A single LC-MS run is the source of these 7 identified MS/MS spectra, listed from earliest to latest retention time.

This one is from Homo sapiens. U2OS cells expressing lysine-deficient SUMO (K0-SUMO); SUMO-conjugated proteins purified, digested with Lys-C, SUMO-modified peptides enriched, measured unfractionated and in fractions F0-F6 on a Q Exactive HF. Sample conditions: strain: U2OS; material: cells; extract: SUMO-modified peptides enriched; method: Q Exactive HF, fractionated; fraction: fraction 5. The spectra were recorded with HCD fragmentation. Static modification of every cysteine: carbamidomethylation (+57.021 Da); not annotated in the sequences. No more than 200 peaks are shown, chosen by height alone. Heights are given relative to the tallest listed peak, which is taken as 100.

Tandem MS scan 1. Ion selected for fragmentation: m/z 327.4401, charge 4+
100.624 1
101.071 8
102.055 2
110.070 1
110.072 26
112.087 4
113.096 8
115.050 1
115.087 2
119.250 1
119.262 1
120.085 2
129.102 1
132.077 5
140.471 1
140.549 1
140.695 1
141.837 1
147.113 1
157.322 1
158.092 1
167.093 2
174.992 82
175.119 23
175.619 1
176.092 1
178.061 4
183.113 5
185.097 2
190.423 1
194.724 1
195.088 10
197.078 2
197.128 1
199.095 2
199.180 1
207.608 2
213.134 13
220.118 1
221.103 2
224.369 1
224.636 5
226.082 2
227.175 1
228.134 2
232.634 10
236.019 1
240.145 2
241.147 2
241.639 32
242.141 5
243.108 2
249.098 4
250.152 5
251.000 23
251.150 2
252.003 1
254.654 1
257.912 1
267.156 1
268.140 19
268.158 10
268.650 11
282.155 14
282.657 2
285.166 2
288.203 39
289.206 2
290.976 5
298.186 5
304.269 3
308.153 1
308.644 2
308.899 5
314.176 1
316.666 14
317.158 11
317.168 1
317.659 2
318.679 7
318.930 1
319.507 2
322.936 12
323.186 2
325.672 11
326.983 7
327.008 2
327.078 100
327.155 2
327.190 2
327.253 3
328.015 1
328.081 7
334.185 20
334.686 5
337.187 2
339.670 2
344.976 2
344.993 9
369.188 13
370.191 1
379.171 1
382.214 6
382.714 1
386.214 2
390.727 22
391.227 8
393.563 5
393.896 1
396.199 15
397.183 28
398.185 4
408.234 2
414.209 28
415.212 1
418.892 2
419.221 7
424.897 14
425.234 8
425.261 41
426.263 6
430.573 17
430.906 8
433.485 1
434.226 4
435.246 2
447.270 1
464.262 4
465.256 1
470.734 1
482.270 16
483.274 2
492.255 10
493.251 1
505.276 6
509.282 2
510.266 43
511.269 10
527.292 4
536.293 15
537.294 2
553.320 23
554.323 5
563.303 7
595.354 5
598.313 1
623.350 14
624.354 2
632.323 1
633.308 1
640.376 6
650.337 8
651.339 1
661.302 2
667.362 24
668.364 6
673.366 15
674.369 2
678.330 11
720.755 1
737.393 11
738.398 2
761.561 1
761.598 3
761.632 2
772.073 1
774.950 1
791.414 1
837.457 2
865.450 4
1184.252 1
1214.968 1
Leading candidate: QREILNQHLR, near certain, 99%
Calculated monoisotopic mass: 1305.7266 Da
Matched intensity: 43%
Organism: Homo sapiens
Residues whose order the peaks leave open: none
Ions assigned: 175.119: y1, 288.203: y2, 425.261: y3, 213.134: y3^2, 553.320: y4, 667.362: y5, 334.185: y5^2, 390.727: y6^2, 447.270: y7^2, 393.563: y9^3, 285.166: b2, 414.209: b3, 207.608: b3^2, 527.292: b4, 640.376: b5, 158.092: y1-17, 408.234: y3-17, 536.293: y4-17, 268.650: y4-17^2, 650.337: y5-17, 325.672: y5-17^2, 382.214: y6-17^2, 267.156: b2-18, 268.140: b2-17, 396.199: b3-18, 397.183: b3-17, 199.095: b3-17^2, 509.282: b4-18, 623.350: b5-17, 737.393: b6-17, 865.450: b7-17, 101.071: a1, 386.214: a3, 322.936: prec-18^4, 323.186: prec-17^4, 199.180: int. IL-28, 227.175: int. IL, 228.134: int. LN, 243.108: int. NQ, 251.150: int. HL, 493.251: int. LNQH, 102.055: Imm-E, 110.072: Imm-H, 112.087: Imm-R-17, 289.206: y2 iso1, 334.686: y5^2 iso1, 382.714: y6-17^2 iso1, 391.227: y6^2 iso1, 393.896: y9^3 iso1, 398.185: b3-17 iso1, 415.212: b3 iso1, 426.263: y3 iso1, 537.294: y4-17 iso1, 554.323: y4 iso1, 624.354: b5-17 iso1, 651.339: y5-17 iso1, 668.364: y5 iso1, 738.398: b6-17 iso1

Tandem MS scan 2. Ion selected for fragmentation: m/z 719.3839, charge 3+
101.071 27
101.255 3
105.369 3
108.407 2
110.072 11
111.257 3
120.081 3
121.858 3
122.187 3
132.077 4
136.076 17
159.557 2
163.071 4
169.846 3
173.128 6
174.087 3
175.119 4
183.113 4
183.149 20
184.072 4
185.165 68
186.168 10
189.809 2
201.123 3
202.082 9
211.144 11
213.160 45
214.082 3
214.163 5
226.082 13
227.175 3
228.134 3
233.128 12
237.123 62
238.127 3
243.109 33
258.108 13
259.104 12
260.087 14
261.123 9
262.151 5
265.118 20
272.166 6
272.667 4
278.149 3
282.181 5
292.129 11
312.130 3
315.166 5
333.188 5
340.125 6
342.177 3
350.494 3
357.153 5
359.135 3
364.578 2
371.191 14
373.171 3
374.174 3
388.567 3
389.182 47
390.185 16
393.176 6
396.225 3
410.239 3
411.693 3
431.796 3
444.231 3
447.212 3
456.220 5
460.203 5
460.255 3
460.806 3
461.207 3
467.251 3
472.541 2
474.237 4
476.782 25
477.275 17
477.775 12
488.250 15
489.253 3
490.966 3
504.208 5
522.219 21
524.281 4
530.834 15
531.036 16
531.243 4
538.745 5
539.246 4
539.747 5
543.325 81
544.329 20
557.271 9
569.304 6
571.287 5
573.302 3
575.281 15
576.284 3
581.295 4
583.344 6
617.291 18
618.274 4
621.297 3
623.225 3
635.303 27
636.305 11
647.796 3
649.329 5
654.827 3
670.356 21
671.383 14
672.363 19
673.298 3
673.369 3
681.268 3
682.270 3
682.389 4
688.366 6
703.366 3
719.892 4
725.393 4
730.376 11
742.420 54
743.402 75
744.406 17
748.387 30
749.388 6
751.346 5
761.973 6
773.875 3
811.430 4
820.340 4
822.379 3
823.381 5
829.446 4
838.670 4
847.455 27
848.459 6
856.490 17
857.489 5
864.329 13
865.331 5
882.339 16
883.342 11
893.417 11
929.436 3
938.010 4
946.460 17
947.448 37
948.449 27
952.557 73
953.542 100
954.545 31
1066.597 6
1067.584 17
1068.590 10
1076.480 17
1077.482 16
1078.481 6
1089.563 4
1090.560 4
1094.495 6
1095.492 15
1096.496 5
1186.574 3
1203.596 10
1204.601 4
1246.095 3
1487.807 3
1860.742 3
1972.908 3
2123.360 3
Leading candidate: TYQELLVNQNPIAQ(deam)PLASR, very likely, 95%
Calculated monoisotopic mass: 2155.1273 Da
Matched intensity: 54%
Organism: Homo sapiens
Residues whose order the peaks leave open: T1-Y2, N8-Q9, P15-L16
Ions assigned: 175.119: y1, 262.151: y2, 333.188: y3, 543.325: y5, 272.166: y5^2, 672.363: y6, 743.402: y7, 856.490: y8, 953.542: y9, 477.275: y9^2, 1067.584: y10, 265.118: b2, 393.176: b3, 522.219: b4, 635.303: b5, 748.387: b6, 847.455: b7, 1089.563: b9, 1203.596: b10, 725.393: y7-18, 938.010: y17-17^2, 504.208: b4-18, 617.291: b5-18, 618.274: b5-17, 730.376: b6-18, 829.446: b7-18, 1186.574: b10-17, 237.123: a2, 183.149: int. PI-28, 185.165: int. LV-28, 211.144: int. PI, 213.160: int. LV, 227.175: int. LL, 243.109: int. NQ, 258.108: int. QE, 282.181: int. PIA, 292.129: int. YQ, 342.177: int. VNQ, 357.153: int. NQN, 371.191: int. QEL, 396.225: int. NPIA, 456.220: int. VNQN, 101.071: Imm-Q, 136.076: Imm-Y, 186.168: int. LV-28 iso1, 214.163: int. LV iso1, 238.127: a2 iso1, 272.667: y5^2 iso1, 477.775: y9^2 iso1, 544.329: y5 iso1, 636.305: b5 iso1, 673.369: y6 iso1, 744.406: y7 iso1, 749.388: b6 iso1, 848.459: b7 iso1, 857.489: y8 iso1, 954.545: y9 iso1, 1068.590: y10 iso1, 1090.560: b9 iso1, 1204.601: b10 iso1

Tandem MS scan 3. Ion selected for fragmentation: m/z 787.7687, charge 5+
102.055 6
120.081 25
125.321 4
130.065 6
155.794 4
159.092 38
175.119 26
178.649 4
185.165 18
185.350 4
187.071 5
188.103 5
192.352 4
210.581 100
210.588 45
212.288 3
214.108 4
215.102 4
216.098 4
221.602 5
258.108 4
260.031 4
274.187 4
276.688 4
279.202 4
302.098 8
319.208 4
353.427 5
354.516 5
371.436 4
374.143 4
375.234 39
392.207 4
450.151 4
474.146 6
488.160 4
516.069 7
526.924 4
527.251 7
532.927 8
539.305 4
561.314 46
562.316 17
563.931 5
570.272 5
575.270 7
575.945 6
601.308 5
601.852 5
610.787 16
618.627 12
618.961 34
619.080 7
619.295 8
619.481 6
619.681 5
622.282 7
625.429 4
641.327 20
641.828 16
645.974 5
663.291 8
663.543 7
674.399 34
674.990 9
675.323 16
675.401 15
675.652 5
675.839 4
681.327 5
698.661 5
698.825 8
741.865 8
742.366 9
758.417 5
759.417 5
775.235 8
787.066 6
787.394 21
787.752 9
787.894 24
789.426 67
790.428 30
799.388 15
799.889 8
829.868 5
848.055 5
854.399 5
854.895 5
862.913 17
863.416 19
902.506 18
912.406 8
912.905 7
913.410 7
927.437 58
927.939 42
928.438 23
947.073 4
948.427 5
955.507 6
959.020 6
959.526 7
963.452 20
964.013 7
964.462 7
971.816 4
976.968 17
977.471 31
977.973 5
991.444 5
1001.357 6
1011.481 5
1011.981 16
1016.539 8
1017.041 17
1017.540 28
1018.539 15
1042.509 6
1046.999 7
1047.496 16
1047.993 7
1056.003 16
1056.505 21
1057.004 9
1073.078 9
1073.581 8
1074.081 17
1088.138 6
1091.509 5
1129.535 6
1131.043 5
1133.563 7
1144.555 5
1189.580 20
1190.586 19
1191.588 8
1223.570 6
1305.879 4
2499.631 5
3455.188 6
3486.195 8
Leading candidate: NLHTHHFPSPLSNNQEVSAFGEDGEGDDLDLWTVR selected as M+1, very likely, 90%
Calculated monoisotopic mass: 3932.7990 Da
Matched intensity: 57%
Organism: Homo sapiens
Residues whose order the peaks leave open: N1-L11, S12-N13, S18-A19, G21-E25, G26-D27
Ions assigned: 175.119: y1, 274.187: y2, 375.234: y3, 561.314: y4, 674.399: y5, 789.426: y6, 902.506: y7, 1017.540: y8, 1189.580: y10, 912.406: y16^2, 991.444: y18^2, 641.327: b11^2, 741.865: b13^2, 532.927: b14^3, 862.913: b15^2, 927.437: b16^2, 618.627: b16^3, 976.968: b17^2, 1056.003: b19^2, 1129.535: b20^2, 829.868: y15-18^2, 527.251: b9-18^2, 675.839: b12-18^2, 854.399: b15-17^2, 1011.481: b18-18^2, 1011.981: b18-17^2, 1046.999: b19-18^2, 1047.496: b19-17^2, 187.071: int. GE, 258.108: int. QE, 302.098: int. GED, 102.055: Imm-E, 120.081: Imm-F, 159.092: Imm-W, 562.316: y4 iso1, 618.961: b16^3 iso1, 619.295: b16^3 iso2, 641.828: b11^2 iso1, 675.401: y5 iso1, 742.366: b13^2 iso1, 790.428: y6 iso1, 854.895: b15-17^2 iso1, 863.416: b15^2 iso1, 912.905: y16^2 iso1, 913.410: y16^2 iso2, 927.939: b16^2 iso1, 928.438: b16^2 iso2, 977.471: b17^2 iso1, 977.973: b17^2 iso2, 1018.539: y8 iso1, 1047.993: b19-17^2 iso1, 1056.505: b19^2 iso1, 1057.004: b19^2 iso2, 1190.586: y10 iso1, 1191.588: y10 iso2

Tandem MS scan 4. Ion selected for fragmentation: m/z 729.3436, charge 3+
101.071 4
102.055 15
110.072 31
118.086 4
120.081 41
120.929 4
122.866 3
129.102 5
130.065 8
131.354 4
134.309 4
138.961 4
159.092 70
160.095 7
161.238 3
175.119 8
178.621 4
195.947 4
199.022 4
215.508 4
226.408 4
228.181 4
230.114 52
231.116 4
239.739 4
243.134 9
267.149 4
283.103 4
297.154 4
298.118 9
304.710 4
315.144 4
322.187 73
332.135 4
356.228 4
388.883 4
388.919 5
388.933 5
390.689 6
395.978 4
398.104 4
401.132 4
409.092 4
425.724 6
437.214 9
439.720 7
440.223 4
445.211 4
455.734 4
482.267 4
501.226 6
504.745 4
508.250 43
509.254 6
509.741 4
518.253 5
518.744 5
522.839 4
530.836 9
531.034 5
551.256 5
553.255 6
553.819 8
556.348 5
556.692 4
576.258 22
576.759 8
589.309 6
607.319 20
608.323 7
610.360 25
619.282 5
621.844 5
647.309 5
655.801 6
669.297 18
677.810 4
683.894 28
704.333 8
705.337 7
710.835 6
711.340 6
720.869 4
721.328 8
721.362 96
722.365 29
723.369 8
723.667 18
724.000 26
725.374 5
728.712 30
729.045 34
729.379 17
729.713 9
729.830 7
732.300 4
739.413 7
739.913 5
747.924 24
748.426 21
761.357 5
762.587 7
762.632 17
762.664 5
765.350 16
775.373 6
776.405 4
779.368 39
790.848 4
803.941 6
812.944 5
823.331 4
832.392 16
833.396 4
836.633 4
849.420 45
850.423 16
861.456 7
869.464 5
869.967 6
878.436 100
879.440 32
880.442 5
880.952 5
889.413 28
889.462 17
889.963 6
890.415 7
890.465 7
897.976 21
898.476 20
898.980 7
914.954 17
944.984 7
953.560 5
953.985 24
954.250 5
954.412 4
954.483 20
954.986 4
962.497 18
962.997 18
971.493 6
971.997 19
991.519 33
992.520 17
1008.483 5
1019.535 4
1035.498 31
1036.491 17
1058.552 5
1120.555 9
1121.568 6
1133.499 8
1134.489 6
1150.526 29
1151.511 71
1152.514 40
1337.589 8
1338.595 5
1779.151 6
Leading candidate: IGFRN(deam)DANFDWQNVADFR, near certain, 99%
Calculated monoisotopic mass: 2184.9977 Da
Matched intensity: 42%
Organism: Homo sapiens
Residues whose order the peaks leave open: I1-N5
Ions assigned: 175.119: y1, 322.187: y2, 437.214: y3, 508.250: y4, 607.319: y5, 721.362: y6, 849.420: y7, 1035.498: y8, 518.253: y8^2, 1150.526: y9, 589.309: b5, 704.333: b6, 775.373: b7, 889.413: b8, 445.211: b8^2, 518.744: b9^2, 1151.511: b10, 576.258: b10^2, 1337.589: b11, 669.297: b11^2, 832.392: y7-17, 790.848: y13-17^2, 509.741: b9-18^2, 1133.499: b10-18, 723.667: prec-17^3, 315.144: int. WQ, 101.071: Imm-Q, 120.081: Imm-F, 159.092: Imm-W, 160.095: Imm-W iso1, 509.254: y4 iso1, 576.759: b10^2 iso1, 608.323: y5 iso1, 705.337: b6 iso1, 722.365: y6 iso1, 723.369: y6 iso2, 724.000: prec-17^3 iso1, 833.396: y7-17 iso1, 850.423: y7 iso1, 890.415: b8 iso1, 1152.514: b10 iso1, 1338.595: b11 iso1

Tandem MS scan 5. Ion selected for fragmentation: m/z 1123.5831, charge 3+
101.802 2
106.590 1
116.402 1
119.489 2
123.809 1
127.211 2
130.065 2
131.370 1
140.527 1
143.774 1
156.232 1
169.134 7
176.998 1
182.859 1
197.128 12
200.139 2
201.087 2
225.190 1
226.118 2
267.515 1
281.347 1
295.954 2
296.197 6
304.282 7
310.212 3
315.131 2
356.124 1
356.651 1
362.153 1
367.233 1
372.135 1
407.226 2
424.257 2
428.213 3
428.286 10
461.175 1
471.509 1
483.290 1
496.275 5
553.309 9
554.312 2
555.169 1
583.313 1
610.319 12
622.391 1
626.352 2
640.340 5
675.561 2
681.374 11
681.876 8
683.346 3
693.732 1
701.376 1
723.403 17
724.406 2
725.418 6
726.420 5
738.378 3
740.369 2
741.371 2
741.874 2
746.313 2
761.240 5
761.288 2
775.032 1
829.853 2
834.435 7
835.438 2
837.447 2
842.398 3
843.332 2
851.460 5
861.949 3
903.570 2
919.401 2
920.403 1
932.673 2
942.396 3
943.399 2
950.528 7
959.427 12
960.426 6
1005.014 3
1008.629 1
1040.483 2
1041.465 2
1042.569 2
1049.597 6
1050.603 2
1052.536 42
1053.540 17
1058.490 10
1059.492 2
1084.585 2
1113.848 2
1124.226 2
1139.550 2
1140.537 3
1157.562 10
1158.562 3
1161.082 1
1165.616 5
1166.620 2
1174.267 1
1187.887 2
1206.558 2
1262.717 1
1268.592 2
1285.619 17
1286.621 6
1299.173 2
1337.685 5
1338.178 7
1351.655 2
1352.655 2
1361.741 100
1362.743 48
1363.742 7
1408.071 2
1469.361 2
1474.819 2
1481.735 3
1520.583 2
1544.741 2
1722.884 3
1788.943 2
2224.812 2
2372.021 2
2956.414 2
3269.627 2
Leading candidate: ATMAQNENVVVQPVVAENIPVIPLSDSPPPSR, very likely, 90%
Calculated monoisotopic mass: 3367.7446 Da
Matched intensity: 67%
Organism: Homo sapiens
Residues whose order the peaks leave open: A1-E7, N8-V9, P13-V14, A16-N18, P20-V21, P23-L24, S25-D26, P28-R32
Ions assigned: 553.309: y5, 640.340: y6, 842.398: y8, 1052.536: y10, 1165.616: y11, 583.313: y11^2, 1361.741: y13, 681.374: y13^2, 1474.819: y14, 1788.943: y17, 1042.569: y20^2, 746.313: b7, 959.427: b9, 1058.490: b10, 1157.562: b11, 1285.619: b12, 1481.735: b14, 843.332: b8-17, 942.396: b9-17, 1040.483: b10-18, 1041.465: b10-17, 1139.550: b11-18, 1140.537: b11-17, 1268.592: b12-17, 169.134: int. PV-28, 197.128: int. PV, 201.087: int. AE, 226.118: int. QP, 296.197: int. PVV, 310.212: int. IPV, 315.131: int. AEN, 367.233: int. PVVA, 424.257: int. VVQP, 428.213: int. AENI, 496.275: int. PVVAE, 610.319: int. PVVAEN, 554.312: y5 iso1, 681.876: y13^2 iso1, 943.399: b9-17 iso1, 960.426: b9 iso1, 1053.540: y10 iso1, 1059.492: b10 iso1, 1158.562: b11 iso1, 1166.620: y11 iso1, 1286.621: b12 iso1, 1362.743: y13 iso1, 1363.742: y13 iso2

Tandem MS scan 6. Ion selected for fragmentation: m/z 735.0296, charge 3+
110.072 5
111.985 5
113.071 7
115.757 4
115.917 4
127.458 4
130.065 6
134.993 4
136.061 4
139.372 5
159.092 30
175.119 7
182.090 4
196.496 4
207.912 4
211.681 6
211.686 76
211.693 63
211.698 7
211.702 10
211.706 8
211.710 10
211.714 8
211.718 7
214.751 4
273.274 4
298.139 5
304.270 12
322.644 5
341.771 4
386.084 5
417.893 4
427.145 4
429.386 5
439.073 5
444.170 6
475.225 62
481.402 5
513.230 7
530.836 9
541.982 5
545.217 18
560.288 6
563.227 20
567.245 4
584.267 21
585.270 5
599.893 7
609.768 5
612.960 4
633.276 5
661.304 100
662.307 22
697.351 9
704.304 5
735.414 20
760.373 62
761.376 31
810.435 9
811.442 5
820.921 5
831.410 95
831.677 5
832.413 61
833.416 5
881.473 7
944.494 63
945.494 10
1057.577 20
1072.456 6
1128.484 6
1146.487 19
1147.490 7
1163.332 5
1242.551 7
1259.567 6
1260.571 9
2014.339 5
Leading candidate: GMSWTPAETNALIAVWGNER, very likely, 90%
Calculated monoisotopic mass: 2202.0528 Da
Matched intensity: 62%
Organism: Homo sapiens
Residues whose order the peaks leave open: G1-T5, P6-A11, G17-E19
Ions assigned: 175.119: y1, 475.225: y4, 661.304: y5, 760.373: y6, 831.410: y7, 944.494: y8, 1057.577: y9, 820.921: y15^2, 563.227: b5, 1146.487: b11, 1259.567: b12, 322.644: y5-17^2, 444.170: b4-18, 545.217: b5-18, 1128.484: b11-18, 1242.551: b12-17, 298.139: int. PAE, 513.230: int. PAETN, 584.267: int. PAETNA, 159.092: Imm-W, 585.270: int. PAETNA iso1, 662.307: y5 iso1, 761.376: y6 iso1, 832.413: y7 iso1, 833.416: y7 iso2, 945.494: y8 iso1, 1147.490: b11 iso1, 1260.571: b12 iso1

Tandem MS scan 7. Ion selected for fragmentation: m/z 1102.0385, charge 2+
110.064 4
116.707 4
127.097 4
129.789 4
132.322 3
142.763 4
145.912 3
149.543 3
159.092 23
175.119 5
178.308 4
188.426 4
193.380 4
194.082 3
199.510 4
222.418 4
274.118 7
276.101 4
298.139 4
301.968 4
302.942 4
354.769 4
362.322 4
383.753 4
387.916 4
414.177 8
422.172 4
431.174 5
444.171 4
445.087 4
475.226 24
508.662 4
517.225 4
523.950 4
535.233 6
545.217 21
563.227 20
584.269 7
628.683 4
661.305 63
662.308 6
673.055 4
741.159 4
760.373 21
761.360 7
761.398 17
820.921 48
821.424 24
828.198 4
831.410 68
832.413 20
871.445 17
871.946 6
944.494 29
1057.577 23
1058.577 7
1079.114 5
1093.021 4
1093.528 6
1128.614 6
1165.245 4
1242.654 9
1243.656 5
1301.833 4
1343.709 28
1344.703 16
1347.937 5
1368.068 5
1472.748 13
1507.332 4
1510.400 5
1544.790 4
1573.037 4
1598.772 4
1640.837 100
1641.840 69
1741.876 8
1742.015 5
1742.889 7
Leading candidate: GMSWTPAETNALIAVWGNER, near certain, 99%
Calculated monoisotopic mass: 2202.0528 Da
Matched intensity: 79%
Organism: Homo sapiens
Residues whose order the peaks leave open: G1-S3, P6-A7, G17-E19
Ions assigned: 175.119: y1, 475.226: y4, 661.305: y5, 760.373: y6, 831.410: y7, 944.494: y8, 1057.577: y9, 1128.614: y10, 1242.654: y11, 1343.709: y12, 1472.748: y13, 1640.837: y15, 820.921: y15^2, 1741.876: y16, 871.445: y16^2, 276.101: b3, 563.227: b5, 444.171: b4-18, 545.217: b5-18, 535.233: a5, 1093.021: prec-18^2, 274.118: int. SW, 298.139: int. PAE, 584.269: int. PAETNA, 159.092: Imm-W, 662.308: y5 iso1, 821.424: y15^2 iso1, 832.413: y7 iso1, 871.946: y16^2 iso1, 1058.577: y9 iso1, 1093.528: prec-18^2 iso1, 1243.656: y11 iso1, 1344.703: y12 iso1, 1641.840: y15 iso1, 1742.889: y16 iso1